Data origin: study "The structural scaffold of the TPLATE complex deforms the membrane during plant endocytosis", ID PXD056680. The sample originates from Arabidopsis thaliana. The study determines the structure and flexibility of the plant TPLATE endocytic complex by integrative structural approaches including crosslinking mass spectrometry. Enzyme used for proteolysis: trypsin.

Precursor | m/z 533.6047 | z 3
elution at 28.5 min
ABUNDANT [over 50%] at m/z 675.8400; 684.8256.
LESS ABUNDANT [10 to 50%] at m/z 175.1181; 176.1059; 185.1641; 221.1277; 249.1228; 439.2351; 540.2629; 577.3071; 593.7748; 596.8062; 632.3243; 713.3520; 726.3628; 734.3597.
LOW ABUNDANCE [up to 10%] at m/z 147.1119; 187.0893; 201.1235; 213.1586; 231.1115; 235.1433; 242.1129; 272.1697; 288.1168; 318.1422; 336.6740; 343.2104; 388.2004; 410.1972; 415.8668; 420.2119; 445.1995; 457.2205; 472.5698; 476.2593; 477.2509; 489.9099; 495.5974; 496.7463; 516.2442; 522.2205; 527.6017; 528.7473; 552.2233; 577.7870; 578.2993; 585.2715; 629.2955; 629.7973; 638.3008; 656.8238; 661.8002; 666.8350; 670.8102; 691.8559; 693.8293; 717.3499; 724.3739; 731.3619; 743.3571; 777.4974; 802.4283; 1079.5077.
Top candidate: FTSALSDSQYRPAR
Confidence in the match: 99%
Calculated mass: 1597.7849 Da
Error: +4.6 ppm
Matched intensity: 40%
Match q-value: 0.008
Source protein: DNA-directed RNA polymerase III subunit 2 (NRPC2, F4KD38)
Observed mass: 1597.792 Da
Identified fragments:
ion	m/z
y1	175.1181
y3	343.2104
y7^2+	439.2351
y8^2+	496.7463
y9^2+	540.2629
y10^2+	596.8062
y11^2+	632.3243
y12^2+	675.8400
y13^2+	726.3628
b2	249.1228
y12-18^2+	666.8350
b2-18	231.1115
b3-18	318.1422
a2	221.1277
parent-18^3+	527.6017
internal LS	201.1235